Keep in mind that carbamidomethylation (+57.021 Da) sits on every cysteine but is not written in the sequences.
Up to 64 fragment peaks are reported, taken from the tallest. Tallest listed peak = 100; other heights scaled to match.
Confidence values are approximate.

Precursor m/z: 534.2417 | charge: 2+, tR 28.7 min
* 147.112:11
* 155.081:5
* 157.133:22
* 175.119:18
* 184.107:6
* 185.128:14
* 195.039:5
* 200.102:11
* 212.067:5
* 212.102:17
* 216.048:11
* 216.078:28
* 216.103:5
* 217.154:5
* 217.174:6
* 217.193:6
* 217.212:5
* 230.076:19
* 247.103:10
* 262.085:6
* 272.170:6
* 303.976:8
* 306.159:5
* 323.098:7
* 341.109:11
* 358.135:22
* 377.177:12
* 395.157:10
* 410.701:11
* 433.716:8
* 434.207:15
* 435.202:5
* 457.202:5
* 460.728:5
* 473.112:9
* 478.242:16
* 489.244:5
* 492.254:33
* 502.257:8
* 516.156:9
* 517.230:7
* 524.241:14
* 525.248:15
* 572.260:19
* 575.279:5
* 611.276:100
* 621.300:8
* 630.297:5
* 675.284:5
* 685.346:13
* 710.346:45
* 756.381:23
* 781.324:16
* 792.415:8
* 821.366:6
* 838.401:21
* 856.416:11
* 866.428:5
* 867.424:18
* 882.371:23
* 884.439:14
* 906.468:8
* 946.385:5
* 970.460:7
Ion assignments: y1 +R at 175.12, y3 +SD at 377.18, y4 +F at 524.24, y5 +S at 611.28, y6 +V at 710.35, y7 +Q at 838.40, b2 +DN at 230.08, b3 +Q at 358.14, b4 +V at 457.20, y7-H2O++ at 410.70, b2-H2O at 212.07, b3-NH3 at 341.11
Best hit: DNQVSFSDR
Probability correct: 99%
Mods: none; Explained intensity: 34%; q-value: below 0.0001; From protein: Inositol polyphosphate 5-phosphatase K (INPP5K, A0AAF6DM76); Residues: 384-392; Species: Bos taurus; Measured neutral mass: 1066.469 Da
Further peaks fit a co-eluting peptide: LAQALHEMR, charge 2, m/z 534.78; its peaks: b2 at 185.13, y2 at 306.16, y3 at 435.20, y4 at 572.26, y5 at 685.35, y6 at 756.38, y7 at 884.44

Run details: The origin of the sample is Bos taurus. Sample details: material: testes parenchyma. Proteins were digested with trypsin. Instrument: Q Exactive (fragmentation by HCD).